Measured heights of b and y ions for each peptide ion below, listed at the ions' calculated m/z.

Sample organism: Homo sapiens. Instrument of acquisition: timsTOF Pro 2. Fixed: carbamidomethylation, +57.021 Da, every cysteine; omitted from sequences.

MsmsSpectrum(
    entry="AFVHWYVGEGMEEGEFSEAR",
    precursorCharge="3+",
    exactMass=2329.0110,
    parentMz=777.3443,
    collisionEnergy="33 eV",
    peak_list={375.199: (53.3, "y3"), 455.240: (62.5, "b4"), 462.231: (72.9, "y4"), 480.740: (66.8, "b8²⁺"), 527.228: (50.2, "y9²⁺"), 545.261: (49.4, "b9²⁺"), 573.772: (86.9, "b10²⁺"), 592.748: (75.7, "y10²⁺"), 609.299: (60.6, "y5"), 621.259: (45.9, "y11²⁺"), 639.292: (30.9, "b11²⁺"), 641.319: (49.4, "b5"), 703.814: (44.0, "b12²⁺"), 714.291: (47.5, "y13²⁺"), 738.342: (40.9, "y6"), 768.335: (62.9, "b13²⁺"), 795.363: (79.2, "y7"), 804.383: (32.4, "b6"), 903.451: (86.9, "b7"), 924.406: (100.0, "y8"), 960.473: (40.2, "b8"), 1053.448: (51.4, "y9"), 1089.515: (23.9, "b9"), 1146.537: (34.7, "b10"), 1241.510: (37.8, "y11"), 1277.577: (23.5, "b11"), 1406.620: (27.0, "b12"), 1427.574: (42.8, "y13")}
)

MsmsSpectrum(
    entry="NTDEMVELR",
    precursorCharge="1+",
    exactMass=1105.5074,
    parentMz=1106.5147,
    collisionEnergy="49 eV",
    peak_list={460.167: (78.2, "b4"), 647.354: (70.2, "y5"), 776.397: (77.4, "y6"), 819.319: (100.0, "b7"), 891.424: (61.3, "y7")}
)

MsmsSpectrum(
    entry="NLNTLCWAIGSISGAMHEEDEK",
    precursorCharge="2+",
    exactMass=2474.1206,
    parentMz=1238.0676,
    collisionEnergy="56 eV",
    peak_list={276.155: (48.8, "y2"), 443.225: (39.5, "b4"), 520.225: (51.8, "y4"), 556.309: (45.3, "b5"), 649.268: (75.0, "y5"), 716.340: (75.0, "b6"), 786.326: (38.4, "y6"), 902.419: (39.5, "b7"), 917.367: (45.9, "y7"), 973.456: (11.0, "b8"), 1045.426: (40.7, "y9"), 1086.540: (100.0, "b9"), 1132.458: (57.0, "y10"), 1230.594: (54.6, "b11"), 1245.542: (11.6, "y11"), 1332.574: (20.3, "y12"), 1389.595: (40.1, "y13")}
)

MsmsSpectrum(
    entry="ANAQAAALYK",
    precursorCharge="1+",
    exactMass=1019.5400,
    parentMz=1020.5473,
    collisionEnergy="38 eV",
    peak_list={456.220: (87.5, "b5"), 494.297: (57.1, "y4"), 565.334: (96.4, "y5"), 598.294: (100.0, "b7"), 636.372: (99.1, "y6"), 711.378: (31.2, "b8"), 874.442: (57.1, "b9")}
)

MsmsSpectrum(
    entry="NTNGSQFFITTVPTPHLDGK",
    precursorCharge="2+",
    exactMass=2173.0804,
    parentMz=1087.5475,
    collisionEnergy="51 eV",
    peak_list={432.245: (78.2, "y4"), 569.304: (54.0, "y5"), 602.253: (41.2, "b6"), 666.357: (87.3, "y6"), 749.321: (32.7, "b7"), 767.405: (62.4, "y7"), 864.457: (87.9, "y8"), 896.390: (58.2, "b8"), 963.526: (100.0, "y9"), 1009.474: (44.2, "b9"), 1064.573: (55.2, "y10"), 1165.621: (33.9, "y11"), 1278.705: (6.1, "y12"), 1310.638: (18.2, "b12"), 1425.774: (20.6, "y13"), 1572.842: (5.5, "y14")}
)

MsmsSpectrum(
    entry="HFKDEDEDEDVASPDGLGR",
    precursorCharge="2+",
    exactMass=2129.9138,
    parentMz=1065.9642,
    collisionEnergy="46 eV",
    peak_list={402.246: (100.0, "y4"), 413.230: (84.7, "b3"), 528.257: (81.1, "b4"), 614.326: (45.0, "y6"), 701.358: (98.2, "y7"), 772.395: (50.4, "y8"), 871.463: (55.9, "y9"), 1359.534: (93.7, "b11"), 1359.602: (39.6, "y13"), 1474.629: (41.4, "y14")}
)

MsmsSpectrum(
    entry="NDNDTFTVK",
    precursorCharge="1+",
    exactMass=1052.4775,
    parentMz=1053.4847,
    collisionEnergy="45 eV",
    peak_list={494.297: (76.1, "y4"), 595.345: (94.6, "y5"), 707.263: (72.8, "b6"), 710.372: (56.5, "y6"), 808.311: (63.0, "b7"), 824.415: (67.4, "y7"), 907.379: (100.0, "b8")}
)

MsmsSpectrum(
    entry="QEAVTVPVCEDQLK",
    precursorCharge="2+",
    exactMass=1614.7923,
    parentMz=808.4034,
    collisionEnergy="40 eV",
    peak_list={258.108: (56.0, "b2"), 329.146: (29.5, "b3"), 428.214: (39.4, "b4"), 503.282: (100.0, "y4"), 529.262: (97.4, "b5"), 628.330: (20.2, "b6"), 792.356: (60.6, "y6"), 988.477: (93.3, "y8"), 1087.545: (50.2, "y9"), 1188.593: (27.5, "y10"), 1228.551: (42.5, "b11"), 1287.661: (39.9, "y11"), 1358.698: (24.4, "y12")}
)

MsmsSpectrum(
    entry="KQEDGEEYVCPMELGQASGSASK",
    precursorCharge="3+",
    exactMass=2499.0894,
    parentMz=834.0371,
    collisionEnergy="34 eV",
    peak_list={386.203: (33.6, "b3"), 449.235: (32.7, "y5"), 501.230: (39.2, "b4"), 536.267: (95.8, "y6"), 539.738: (76.0, "b9²⁺"), 558.252: (19.4, "b5"), 607.305: (25.8, "y7"), 619.753: (42.8, "b10²⁺"), 631.806: (53.5, "y13²⁺"), 711.821: (59.4, "y14²⁺"), 735.363: (100.0, "y8"), 792.385: (74.2, "y9"), 798.321: (40.6, "b13²⁺"), 816.337: (25.3, "b7"), 854.863: (84.3, "b14²⁺"), 883.374: (5.5, "b15²⁺"), 905.469: (24.4, "y10"), 947.403: (52.5, "b16²⁺"), 979.400: (51.6, "b8"), 982.922: (45.6, "b17²⁺"), 1034.511: (18.0, "y11"), 1078.469: (23.0, "b9"), 1165.552: (4.1, "y12"), 1238.499: (30.0, "b10"), 1262.604: (26.7, "y13")}
)

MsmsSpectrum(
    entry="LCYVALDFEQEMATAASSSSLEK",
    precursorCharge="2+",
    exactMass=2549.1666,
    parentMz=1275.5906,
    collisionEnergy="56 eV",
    peak_list={274.122: (22.1, "b2"), 276.155: (18.9, "y2"), 389.239: (16.0, "y3"), 437.185: (100.0, "b3"), 476.271: (25.2, "y4"), 536.254: (71.0, "b4"), 563.304: (26.9, "y5"), 607.291: (72.3, "b5"), 650.336: (41.9, "y6"), 720.375: (44.1, "b6"), 737.368: (63.2, "y7"), 808.405: (75.6, "y8"), 835.402: (44.2, "b7"), 879.442: (66.0, "y9"), 980.490: (65.2, "y10"), 982.470: (22.7, "b8"), 1051.527: (71.3, "y11"), 1111.513: (24.5, "b9"), 1182.567: (43.5, "y12"), 1239.571: (13.5, "b10"), 1311.610: (26.1, "y13"), 1368.614: (20.9, "b11"), 1439.668: (33.0, "y14"), 1499.655: (4.7, "b12"), 1568.711: (14.3, "y15"), 1570.692: (14.2, "b13"), 1671.739: (6.8, "b14")}
)

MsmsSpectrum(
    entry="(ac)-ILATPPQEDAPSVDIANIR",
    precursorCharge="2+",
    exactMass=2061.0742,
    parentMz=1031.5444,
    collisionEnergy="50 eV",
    peak_list={586.367: (70.9, "y5"), 701.394: (35.0, "y6"), 984.547: (88.0, "y9"), 1055.584: (82.9, "y10"), 1170.611: (9.4, "y11"), 1175.594: (67.5, "b11"), 1361.695: (100.0, "b13")}
)

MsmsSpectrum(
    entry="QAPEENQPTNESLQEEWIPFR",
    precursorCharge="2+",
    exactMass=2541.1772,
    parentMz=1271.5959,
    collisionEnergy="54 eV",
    peak_list={200.103: (61.2, "b2"), 419.240: (74.1, "y3"), 532.324: (100.0, "y4"), 669.284: (51.8, "b6"), 718.404: (21.2, "y5"), 797.342: (61.2, "b7"), 847.446: (50.6, "y6"), 976.489: (27.1, "y7"), 1304.663: (40.6, "y10")}
)